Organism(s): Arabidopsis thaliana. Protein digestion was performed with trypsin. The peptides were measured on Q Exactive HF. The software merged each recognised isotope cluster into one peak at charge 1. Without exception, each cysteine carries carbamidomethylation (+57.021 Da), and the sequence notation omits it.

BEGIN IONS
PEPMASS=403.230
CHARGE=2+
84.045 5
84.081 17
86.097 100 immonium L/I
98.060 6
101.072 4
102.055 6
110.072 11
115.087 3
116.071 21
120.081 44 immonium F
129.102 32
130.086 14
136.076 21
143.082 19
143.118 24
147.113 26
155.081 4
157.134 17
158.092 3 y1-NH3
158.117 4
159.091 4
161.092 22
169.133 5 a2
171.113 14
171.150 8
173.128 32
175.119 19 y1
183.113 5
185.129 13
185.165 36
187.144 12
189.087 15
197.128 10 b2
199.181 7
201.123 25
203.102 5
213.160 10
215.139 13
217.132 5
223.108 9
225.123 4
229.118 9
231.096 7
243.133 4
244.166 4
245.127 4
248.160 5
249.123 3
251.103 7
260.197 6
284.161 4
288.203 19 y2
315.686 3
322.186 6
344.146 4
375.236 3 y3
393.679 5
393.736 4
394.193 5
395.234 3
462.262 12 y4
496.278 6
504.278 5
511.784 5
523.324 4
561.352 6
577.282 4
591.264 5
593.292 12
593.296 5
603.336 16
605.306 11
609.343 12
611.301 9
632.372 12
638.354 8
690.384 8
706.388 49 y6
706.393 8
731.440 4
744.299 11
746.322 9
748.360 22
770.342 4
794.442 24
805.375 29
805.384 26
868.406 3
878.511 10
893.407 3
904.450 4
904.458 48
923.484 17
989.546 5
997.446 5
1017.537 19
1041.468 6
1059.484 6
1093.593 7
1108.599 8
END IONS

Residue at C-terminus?
R, arginine.

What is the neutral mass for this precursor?
Using (m/z − 1.00728) × 2, the mass is 804.445 Da.

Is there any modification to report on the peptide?
Nope.

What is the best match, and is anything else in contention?
VPFSSIR
Chance of being right: 99%

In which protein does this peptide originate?
Protein PAT1 homolog (PAT1, Q0WPK4), residues 467 to 473 (other genes whose proteins hold it: 2).